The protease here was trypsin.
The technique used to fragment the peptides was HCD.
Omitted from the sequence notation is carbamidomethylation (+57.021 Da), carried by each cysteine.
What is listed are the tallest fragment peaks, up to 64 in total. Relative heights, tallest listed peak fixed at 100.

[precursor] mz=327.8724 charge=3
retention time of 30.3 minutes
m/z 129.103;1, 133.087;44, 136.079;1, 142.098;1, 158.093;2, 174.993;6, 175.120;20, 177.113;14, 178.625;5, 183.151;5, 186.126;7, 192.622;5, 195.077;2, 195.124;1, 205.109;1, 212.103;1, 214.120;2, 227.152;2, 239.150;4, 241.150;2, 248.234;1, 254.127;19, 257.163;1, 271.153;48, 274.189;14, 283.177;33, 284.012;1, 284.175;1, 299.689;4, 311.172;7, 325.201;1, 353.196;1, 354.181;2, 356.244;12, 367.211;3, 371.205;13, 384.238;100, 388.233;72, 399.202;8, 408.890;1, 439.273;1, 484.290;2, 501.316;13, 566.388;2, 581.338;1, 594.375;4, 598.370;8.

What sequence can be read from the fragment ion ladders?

The neutral mass of the precursor (m/z 327.8724, 3+) is 980.595 Da.

Starting from water plus a proton (19.018), the y series reads from the C-terminus:
y1 175.120: +156.102 = R
y2 274.189: +99.069 = V
y3 388.233: +114.044 = N
y4 501.316: +113.083 = L/I
y5 598.370: +97.054 = P
Step from the last y ion to MH+: 383.23 = an unassigned stretch

We read the b series from the N-terminus, starting from a proton (1.007):
b2 271.153: +270.146 = perhaps N + R (order unknown)
b3 384.238: +113.085 = L/I
b5 594.375: +210.137 = perhaps L/I + P (order unknown)
Subtract the last b ion from the whole peptide (MH+, less water): 369.22 = an unassigned stretch

Sequence with mass gaps: [gap 270.146]LPLNVR. Leu and Ile weigh the same, so both are written L.

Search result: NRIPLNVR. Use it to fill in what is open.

270.146 = NR (calculated 270.144)
The whole peptide comes to 980.588 Da, against 980.595 measured.

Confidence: confident, 99%
Annotated peaks:
ion	m/z
y1	175.120
y2	274.189
y3	388.233
y4	501.316
y5	598.370
y5 2+	299.689
b2	271.153
b2 2+	136.079
b3	384.238
b3 2+	192.622
b4 2+	241.150
b5	594.375
y1-NH3	158.093
y2-NH3	257.163
y3-NH3	371.205
y4-NH3	484.290
y5-NH3	581.338
b2-NH3	254.127
b3-NH3	367.211
a3	356.244
internal-NV-CO	186.126
internal-NV	214.120